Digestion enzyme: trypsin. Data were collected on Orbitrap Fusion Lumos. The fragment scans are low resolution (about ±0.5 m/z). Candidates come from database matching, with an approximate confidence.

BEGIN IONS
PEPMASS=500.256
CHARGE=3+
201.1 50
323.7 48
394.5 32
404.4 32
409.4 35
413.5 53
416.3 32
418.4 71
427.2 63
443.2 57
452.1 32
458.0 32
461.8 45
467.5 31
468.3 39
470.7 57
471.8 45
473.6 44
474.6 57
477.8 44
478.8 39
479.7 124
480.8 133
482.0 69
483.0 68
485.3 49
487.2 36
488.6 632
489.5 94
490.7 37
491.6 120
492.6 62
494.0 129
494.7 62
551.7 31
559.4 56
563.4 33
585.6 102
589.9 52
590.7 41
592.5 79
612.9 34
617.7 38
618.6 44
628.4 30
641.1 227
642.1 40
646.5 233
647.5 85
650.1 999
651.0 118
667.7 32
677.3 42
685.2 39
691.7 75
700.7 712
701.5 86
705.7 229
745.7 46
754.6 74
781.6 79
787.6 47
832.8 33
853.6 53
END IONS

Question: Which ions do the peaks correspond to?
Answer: 488.6 [y4]; 646.5 [y6]; 745.7 [y7]; 832.8 [y8]; 585.6 [y11 2+]; 650.1 [y12 2+]; 700.7 [y13 2+]; 754.6 [b7]; 853.6 [b8]; 641.1 [y12-H2O 2+]; 489.5 [y4 M+1]; 647.5 [y6 M+1]

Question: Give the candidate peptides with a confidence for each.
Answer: VTEEHASVSANVQK
P(correct): 0.99
Alternatives: nothing close